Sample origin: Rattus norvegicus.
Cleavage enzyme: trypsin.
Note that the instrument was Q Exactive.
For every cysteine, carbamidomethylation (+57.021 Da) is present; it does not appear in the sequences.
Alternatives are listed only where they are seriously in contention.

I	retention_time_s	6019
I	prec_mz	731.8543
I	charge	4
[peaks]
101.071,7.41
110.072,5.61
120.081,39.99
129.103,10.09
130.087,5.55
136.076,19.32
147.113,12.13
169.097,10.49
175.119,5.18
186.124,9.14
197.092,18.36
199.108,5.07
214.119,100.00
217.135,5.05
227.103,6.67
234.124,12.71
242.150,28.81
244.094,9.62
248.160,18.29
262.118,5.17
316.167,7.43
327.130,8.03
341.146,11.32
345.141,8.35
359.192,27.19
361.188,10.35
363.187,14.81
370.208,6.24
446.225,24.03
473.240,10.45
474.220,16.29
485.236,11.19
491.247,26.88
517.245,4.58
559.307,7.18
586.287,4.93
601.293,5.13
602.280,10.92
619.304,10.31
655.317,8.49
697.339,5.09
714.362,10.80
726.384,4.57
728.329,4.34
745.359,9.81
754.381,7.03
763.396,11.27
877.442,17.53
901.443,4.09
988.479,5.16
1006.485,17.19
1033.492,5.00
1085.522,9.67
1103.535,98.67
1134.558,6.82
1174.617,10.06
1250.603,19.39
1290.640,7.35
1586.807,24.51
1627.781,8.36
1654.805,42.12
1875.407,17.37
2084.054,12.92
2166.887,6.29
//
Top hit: ARPSDQVFCYNPVTDCWSTVRPLR (fairly confident, 90%)
Elemental formula: C127H194N38O38S2 | Precursor error: +0.8 ppm | Share of listed intensity explained: 15% | Precursor neutral mass: 2923.388 Da | Residues whose order the peaks leave open: A1-Q6, C9-N11, P12-D15, C16-L23
Peak labels: 101.071 immonium Q, 120.081 immonium F, 136.076 immonium Y, 175.119 y1, 655.317 b6, 726.384 a7, 754.381 b7, 901.443 b8, 1174.617 y9, 1586.807 y13, 2166.887 b18-NH3
Probably mixed in: VNFPENGFLSPDK (2+, m/z 732.36): 147.113 y1, 214.119 b2, 359.192 y3, 361.188 b3, 446.225 y4, 559.307 y5, 763.396 y7, 877.442 y8, 1006.485 y9, 1103.535 y10, 1250.603 y11